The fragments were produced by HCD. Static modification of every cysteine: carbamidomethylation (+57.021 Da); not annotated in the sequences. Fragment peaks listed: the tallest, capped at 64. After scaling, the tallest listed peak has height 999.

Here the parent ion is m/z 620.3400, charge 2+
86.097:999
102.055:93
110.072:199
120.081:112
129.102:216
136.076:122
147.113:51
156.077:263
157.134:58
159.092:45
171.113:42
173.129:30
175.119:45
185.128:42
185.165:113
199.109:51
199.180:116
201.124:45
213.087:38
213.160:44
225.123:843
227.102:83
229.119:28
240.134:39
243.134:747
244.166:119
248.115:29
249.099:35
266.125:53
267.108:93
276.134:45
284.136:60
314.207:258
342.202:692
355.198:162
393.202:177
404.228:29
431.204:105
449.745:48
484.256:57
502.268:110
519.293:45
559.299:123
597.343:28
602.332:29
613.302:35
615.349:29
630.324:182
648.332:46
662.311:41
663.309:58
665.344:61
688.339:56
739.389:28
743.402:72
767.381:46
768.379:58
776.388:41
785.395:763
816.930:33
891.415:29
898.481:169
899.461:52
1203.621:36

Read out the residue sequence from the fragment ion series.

The neutral mass of the precursor (m/z 620.3400, 2+) is 1238.665 Da.

y series from the C-terminal end, starting value H2O + H+ (19.018):
y1 156.077: +137.059 = H
y2 284.136: +128.059 = Q
y3 431.204: +147.068 = F
y4 559.299: +128.095 = K
y5 688.339: +129.040 = E
y6 785.395: +97.056 = P
y7 898.481: +113.086 = L/I
Spacing between the final y ion and MH+: 341.19 = residues left unassigned

We read the b series from the N-terminus, starting from a proton (1.007):
b2 243.134: +242.127 = a gap (could be E + L/I, or K + N, in either order)
b3 342.202: +99.068 = V

What the steps support is [242.127 Da]VLPEKFQH; they leave the rest open. Read L as L or I.

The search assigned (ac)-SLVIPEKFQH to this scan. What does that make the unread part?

Gap 242.127 -> (ac)-SL (242.127)
Total: 1238.666 Da calculated, 1238.665 Da from the precursor.

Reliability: very high
Peak identities:
y1 156.077
y2 284.136
y3 431.204
y4 559.299
y5 688.339
y6 785.395
y6^2 393.202
y7 898.481
y7^2 449.745
b2 243.134
b3 342.202
y2-H2O 266.125
y2-NH3 267.108
y6-H2O 767.381
b2-H2O 225.123
a1 102.055
a3 314.207
LV-CO internal 185.165
PE-CO internal 199.109
LV internal 213.160
PE internal 227.102
FQ internal 276.134
PEK internal 355.198
KFQ internal 404.228
PEKF internal 502.268
PEKFQ internal 630.324
imm L/I 86.097
imm H 110.072
imm F 120.081